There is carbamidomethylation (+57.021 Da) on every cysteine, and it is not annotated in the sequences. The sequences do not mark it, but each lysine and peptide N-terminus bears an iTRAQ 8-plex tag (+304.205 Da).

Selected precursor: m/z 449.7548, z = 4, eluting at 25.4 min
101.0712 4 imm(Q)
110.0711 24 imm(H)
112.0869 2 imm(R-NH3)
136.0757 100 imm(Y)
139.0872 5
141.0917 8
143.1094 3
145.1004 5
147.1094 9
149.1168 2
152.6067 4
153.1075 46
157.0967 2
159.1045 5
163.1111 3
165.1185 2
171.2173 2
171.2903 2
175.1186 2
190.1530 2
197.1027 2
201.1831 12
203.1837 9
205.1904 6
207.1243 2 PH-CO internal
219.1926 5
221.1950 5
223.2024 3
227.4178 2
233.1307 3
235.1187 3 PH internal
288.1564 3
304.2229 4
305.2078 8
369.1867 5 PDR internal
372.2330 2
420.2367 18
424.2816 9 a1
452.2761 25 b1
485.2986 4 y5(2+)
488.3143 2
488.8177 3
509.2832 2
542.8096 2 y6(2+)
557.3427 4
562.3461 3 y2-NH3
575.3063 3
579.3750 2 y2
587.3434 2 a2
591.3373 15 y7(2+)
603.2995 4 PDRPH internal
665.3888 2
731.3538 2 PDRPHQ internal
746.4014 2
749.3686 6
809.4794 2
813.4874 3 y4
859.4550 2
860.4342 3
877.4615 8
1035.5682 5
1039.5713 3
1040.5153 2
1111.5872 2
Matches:
* FYPDRPHQK - 99%
Formula: C69[13C]14H126N22[15N]2O20
Theoretical neutral mass: 1794.9991 Da
Mass error: -5.0 ppm
Explained intensity: 47%
Cleavages seen: 6 of 8
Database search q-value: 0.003
Precursor neutral mass: 1794.990 Da
Order not fixed by the main ion series: P6-H7, Q8-K9

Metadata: Source species: Capra hircus. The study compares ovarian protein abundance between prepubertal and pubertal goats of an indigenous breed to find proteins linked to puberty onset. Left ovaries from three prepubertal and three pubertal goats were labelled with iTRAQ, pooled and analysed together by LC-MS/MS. Recorded for this sample: strain: Anhui white goat; material: ovary; itraq mix: prepubertal and pubertal ovaries. The protease used was trypsin. Instrument of acquisition: Q Exactive HF.